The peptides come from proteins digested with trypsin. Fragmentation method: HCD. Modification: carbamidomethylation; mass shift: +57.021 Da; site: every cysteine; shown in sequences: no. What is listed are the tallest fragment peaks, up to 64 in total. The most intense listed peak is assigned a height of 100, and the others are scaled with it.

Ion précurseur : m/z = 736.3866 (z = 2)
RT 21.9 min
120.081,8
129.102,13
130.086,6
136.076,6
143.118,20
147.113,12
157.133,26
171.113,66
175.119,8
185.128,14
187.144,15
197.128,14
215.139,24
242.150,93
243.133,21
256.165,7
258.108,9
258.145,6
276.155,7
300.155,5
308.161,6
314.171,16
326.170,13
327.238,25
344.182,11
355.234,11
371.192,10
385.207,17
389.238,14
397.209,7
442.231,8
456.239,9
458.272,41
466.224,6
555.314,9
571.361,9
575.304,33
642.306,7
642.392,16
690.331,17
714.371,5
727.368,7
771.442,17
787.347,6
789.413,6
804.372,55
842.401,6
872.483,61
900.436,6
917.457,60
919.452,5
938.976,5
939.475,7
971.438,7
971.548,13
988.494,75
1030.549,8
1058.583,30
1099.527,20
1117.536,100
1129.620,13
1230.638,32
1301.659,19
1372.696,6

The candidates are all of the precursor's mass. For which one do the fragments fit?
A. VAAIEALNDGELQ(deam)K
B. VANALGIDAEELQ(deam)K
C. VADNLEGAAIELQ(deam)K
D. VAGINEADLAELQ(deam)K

A

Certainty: near certain
Fragment annotation: 147.11 -> y1, 276.16 -> y2, 389.24 -> y3, 575.30 -> y5, 690.33 -> y6, 804.37 -> y7, 917.46 -> y8, 988.49 -> y9, 1117.54 -> y10, 1301.66 -> y12, 1372.70 -> y13, 171.11 -> b2, 242.15 -> b3, 355.23 -> b4, 555.31 -> b6, 129.10 -> y1-H2O, 130.09 -> y1-NH3, 258.15 -> y2-H2O, 787.35 -> y7-NH3, 900.44 -> y8-NH3, 1099.53 -> y10-H2O, 143.12 -> a2, 327.24 -> a4, 157.13 -> int(AI-CO), 185.13 -> int(AI), 215.14 -> int(IE-CO), 243.13 -> int(IE), 256.17 -> int(AAI), 300.16 -> int(GEL), 314.17 -> int(AIE), 385.21 -> int(AAIE)